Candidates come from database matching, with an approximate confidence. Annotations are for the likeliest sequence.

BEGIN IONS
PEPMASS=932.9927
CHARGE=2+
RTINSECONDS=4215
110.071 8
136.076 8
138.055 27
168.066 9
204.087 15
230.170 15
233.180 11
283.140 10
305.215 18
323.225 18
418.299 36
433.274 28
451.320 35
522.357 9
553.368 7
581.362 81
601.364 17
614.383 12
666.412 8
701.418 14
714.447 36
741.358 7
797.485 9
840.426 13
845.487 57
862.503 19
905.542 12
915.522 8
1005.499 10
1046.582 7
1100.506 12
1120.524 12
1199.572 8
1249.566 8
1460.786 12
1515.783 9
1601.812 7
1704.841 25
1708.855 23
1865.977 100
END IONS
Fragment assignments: 451.320 = y1 +K(tmtpro); 666.412 = y3 +TN; 741.358 = b3 +(tmtpro)-C(cam)EF; 840.426 = b4 +V; 1100.506 = b6 +ME; 1199.572 = b7 +V; 305.215 = cleaved tag
First choice: (tmtpro)-C(cam)EFVMEVTNK(tmtpro)
Assignment confidence: very likely, 90%
Elemental formula: C69[13C]14H135N15[15N]4O24S2 | Intensity explained: 13% | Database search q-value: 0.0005 | Source protein: UTP--glucose-1-phosphate uridylyltransferase (Ugp2, A0A9K3Y8H8) | Taxon: Rattus norvegicus | Residues whose order the peaks leave open: C1-F3, M5-E6, T8-N9
Probable co-eluting peptide: (tmtpro)-QPAIMPGQSYGLEDGSC(cam)SYK(tmtpro), 3+, precursor 932.80. Ions: 601.364 = b3; 614.383 = y2; 701.418 = y3; 714.447 = b4; 845.487 = b5; 1005.499 = y6; 1120.524 = y7; 1249.566 = y8

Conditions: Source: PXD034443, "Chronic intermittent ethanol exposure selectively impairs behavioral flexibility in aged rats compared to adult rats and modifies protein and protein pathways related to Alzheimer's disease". The sample is from Rattus norvegicus. The sample: material: hippocampus; time: aged (70 weeks old at start); tmt mix: ethanol gavage and water gavage rats; fraction: 2. The peptides result from digestion with trypsin. Instrument for these spectra: Q Exactive HF.